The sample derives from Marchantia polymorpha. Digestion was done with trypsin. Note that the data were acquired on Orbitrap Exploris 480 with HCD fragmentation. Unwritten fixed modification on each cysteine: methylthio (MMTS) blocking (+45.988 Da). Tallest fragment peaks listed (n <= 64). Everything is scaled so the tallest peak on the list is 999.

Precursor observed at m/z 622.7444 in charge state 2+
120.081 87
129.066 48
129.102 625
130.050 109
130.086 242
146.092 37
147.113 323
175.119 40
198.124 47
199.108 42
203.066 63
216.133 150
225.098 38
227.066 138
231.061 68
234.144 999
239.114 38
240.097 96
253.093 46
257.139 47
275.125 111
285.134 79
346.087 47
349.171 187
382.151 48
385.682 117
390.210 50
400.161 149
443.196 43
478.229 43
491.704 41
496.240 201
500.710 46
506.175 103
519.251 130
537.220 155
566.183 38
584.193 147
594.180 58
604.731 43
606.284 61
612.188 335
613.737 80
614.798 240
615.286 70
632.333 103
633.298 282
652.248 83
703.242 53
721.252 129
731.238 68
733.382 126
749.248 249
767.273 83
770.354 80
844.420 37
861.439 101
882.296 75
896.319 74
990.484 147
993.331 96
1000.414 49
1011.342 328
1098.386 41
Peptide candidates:
  (+42.01)-SDDDHHFDSK (almost certain)
Mods: acetylation on the N-terminus; Theoretical neutral mass: 1243.4742 Da; Mass error: +0.1 ppm; Share of listed intensity explained: 78%; Bond coverage: 9 of 9; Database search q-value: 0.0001; Observed mass: 1243.474 Da
What each peak is: 120.081: Imm-F; 129.102: y1-H2O; 130.050: b1; 130.086: y1-NH3; 147.113: y1; 203.066: internal DS; 216.133: y2-H2O; 225.098: internal DH-CO; 227.066: b2-H2O; 231.061: internal DD; 234.144: y2; 253.093: internal DH; 257.139: internal HF-CO; 275.125: internal HH; 285.134: internal HF; 346.087: internal DDD; 349.171: y3; 385.682: y6^2+; 400.161: internal HFD; 443.196: y7^2+; 478.229: y4-H2O; 491.704: y8-H2O^2+; 496.240: y4; 500.710: y8^2+; 506.175: b8^2+; 537.220: internal DHHF; 584.193: a5; 594.180: b5-H2O; 612.188: b5; 613.737: p-H2O^2+; 615.286: y5-H2O; 633.298: y5; 721.252: a6; 731.238: b6-H2O; 749.248: b6; 770.354: y6; 896.319: b7; 993.331: b8-H2O; 1000.414: y8; 1011.342: b8